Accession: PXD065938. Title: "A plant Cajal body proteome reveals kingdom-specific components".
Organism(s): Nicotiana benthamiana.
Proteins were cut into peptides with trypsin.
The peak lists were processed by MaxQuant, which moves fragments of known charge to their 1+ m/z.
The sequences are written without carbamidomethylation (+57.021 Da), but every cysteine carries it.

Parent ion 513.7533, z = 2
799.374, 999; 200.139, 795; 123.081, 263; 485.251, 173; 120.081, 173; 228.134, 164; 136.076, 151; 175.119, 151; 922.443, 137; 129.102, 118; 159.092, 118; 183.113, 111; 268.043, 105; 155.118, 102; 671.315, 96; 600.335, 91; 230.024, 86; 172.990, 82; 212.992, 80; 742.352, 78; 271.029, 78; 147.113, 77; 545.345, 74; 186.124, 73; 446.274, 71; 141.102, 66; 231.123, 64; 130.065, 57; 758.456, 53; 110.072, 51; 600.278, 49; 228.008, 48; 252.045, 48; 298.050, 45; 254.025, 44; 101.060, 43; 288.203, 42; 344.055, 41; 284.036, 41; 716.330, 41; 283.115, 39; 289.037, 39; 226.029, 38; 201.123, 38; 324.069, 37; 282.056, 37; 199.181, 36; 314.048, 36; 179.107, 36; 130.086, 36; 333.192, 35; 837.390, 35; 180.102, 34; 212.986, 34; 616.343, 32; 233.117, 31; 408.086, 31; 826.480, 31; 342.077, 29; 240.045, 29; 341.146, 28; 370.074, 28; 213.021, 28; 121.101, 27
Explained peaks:
799.37	y7
200.14	a2
485.25	y3
120.08	F immonium
228.13	b2
136.08	Y immonium
175.12	y1
671.32	y5
742.35	y6
600.28	y4
Suggested sequence: NIGAADYFR [0.99]
Modifications: none
Elemental formula: C46H67N13O14
Theoretical neutral mass: 1025.4930 Da
Precursor error: -1.0 ppm
Bond coverage: 6 of 8
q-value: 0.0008